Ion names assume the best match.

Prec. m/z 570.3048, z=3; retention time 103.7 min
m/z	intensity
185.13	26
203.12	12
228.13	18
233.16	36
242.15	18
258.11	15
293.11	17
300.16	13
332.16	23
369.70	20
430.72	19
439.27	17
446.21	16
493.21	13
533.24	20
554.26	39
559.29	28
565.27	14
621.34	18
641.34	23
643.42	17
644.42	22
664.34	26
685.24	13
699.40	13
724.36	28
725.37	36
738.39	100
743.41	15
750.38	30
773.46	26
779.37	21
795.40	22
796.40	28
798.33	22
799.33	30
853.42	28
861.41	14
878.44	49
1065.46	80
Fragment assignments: 641.34 -> y(6); 738.39 -> y(7) +P; 369.70 -> y(7) 2+; 853.42 -> y(8) +D; 228.13 -> b(2) +VQ; 446.21 -> b(4) +M(ox)A; 559.29 -> b(5) +L; 743.41 -> b(7) +IA; 300.16 -> internal ALD; 332.16 -> internal M(ox)AL; 493.21 -> internal PSNGH
ID: VQM(ox)ALIALDPSNGHVK
Confidence: good, 90%
Alternative assignments: none found
Precursor error: -3.1 ppm | Backbone bonds with an ion: 7 of 15 | From protein: Penicillin-binding protein 1 (ponA, Q8KFZ4) | Precursor neutral mass: 1707.893 Da
Probable co-eluting peptide: ESHDSELLAGISYER (3+), giving 554.26 -> y(4); 685.24 -> b(6); 724.36 -> y(6); 795.40 -> y(7); 798.33 -> b(7)

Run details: Species: Chlorobaculum tepidum TLS. Protease used: trypsin. Ion dissociation was performed by HCD.